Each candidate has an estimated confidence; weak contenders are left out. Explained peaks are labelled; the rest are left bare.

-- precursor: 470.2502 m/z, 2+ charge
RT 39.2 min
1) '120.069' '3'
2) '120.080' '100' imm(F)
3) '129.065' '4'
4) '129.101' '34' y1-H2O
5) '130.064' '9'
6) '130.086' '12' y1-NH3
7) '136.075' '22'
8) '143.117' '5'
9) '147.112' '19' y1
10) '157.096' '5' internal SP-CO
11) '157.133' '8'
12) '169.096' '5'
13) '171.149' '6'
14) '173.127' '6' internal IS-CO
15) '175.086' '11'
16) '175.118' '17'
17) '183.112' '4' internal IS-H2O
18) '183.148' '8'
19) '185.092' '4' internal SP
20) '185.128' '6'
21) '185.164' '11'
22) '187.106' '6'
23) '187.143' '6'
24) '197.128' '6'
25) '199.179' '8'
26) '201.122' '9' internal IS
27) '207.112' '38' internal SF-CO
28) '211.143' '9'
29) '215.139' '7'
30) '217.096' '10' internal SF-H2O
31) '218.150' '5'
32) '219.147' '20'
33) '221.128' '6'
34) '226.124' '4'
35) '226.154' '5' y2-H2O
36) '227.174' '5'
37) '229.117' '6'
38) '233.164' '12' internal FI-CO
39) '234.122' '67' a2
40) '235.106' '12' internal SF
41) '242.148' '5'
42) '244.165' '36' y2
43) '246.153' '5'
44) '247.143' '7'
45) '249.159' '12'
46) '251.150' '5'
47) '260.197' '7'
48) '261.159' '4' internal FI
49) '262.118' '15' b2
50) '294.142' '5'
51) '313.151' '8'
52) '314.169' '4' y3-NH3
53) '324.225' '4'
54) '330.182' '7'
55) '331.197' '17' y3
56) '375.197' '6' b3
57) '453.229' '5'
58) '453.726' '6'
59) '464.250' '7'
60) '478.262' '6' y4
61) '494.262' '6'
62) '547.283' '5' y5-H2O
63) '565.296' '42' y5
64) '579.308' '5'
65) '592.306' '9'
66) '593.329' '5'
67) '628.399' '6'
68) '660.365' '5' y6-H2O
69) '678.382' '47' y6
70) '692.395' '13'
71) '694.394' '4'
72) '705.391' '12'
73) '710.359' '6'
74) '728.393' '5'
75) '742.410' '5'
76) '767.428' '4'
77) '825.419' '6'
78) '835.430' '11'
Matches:
  NFISFSPK (99%)
Mods: none
Theoretical neutral mass: 938.4862 Da
Error: -0.3 ppm
Intensity explained: 58%
Bonds covered: 6 of 7
Organism: Caenorhabditis elegans

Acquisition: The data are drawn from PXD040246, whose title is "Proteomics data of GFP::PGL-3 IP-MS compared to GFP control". Sample origin: Caenorhabditis elegans. Experimental condition: material: embryos; treatment: heat stress (26 °C); extract: GFP-Trap immunoprecipitation. For digestion, trypsin was used. Spectra were recorded on Orbitrap Exploris 480 using HCD fragmentation.